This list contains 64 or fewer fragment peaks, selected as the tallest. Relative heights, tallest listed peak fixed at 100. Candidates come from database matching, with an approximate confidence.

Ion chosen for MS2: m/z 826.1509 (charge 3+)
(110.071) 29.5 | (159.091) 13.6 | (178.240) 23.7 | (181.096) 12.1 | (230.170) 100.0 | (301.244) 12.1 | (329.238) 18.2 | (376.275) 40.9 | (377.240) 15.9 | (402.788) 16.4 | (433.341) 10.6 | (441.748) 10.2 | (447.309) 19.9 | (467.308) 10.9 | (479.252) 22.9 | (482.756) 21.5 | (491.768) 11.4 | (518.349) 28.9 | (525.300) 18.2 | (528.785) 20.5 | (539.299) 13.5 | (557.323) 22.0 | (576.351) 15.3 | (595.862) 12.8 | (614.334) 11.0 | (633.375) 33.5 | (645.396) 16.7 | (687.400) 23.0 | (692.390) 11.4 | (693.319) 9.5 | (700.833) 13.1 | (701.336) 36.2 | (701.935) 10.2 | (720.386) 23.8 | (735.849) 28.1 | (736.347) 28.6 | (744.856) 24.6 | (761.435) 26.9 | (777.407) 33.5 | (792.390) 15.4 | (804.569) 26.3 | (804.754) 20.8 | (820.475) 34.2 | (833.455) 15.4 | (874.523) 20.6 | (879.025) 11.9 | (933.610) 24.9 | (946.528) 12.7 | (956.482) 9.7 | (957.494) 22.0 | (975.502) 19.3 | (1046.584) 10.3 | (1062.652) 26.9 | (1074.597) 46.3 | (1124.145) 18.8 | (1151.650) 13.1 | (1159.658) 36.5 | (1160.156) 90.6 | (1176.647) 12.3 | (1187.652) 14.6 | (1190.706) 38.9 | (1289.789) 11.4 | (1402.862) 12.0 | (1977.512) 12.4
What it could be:
1. (tmt)-VGGNYGPTVLVQEEAK(tmt)K(tmt) - 0.99
Intensity explained: 43% | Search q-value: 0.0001 | Protein match: Branched-chain-amino-acid aminotransferase (BCAT2, A0ABI8AA92)
Interpreted peaks: 230.170 [tag ion] | 376.275 [y(1)] | 1190.706 [y(6)] | 1159.658 [a(10)] | 820.475 [precursor-NH3+++] | 777.407 [b(6)] | 1062.652 [y(5)] | 804.569 [y(3)] | 933.610 [y(4)] | 720.386 [b(5)] | 557.323 [b(4)] | 957.494 [b(8)-H2O] | 975.502 [b(8)] | 329.238 [b(1)] | 645.396 [y(7)++] | 402.788 [y(3)++] | 1187.652 [b(10)] | 595.862 [y(6)++] | 301.244 [a(1)] | 1402.862 [y(8)] | 879.025 [y(12)++] | 1289.789 [y(7)] | 692.390 [a(5)] | 467.308 [y(4)++] | 701.935 [y(8)++]

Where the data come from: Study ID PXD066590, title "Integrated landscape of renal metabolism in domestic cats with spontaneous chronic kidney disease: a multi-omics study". The sample originates from Felis catus. Conditions of this sample: material: kidney medulla. Proteolytic enzyme: trypsin. Spectra from Orbitrap Fusion Lumos.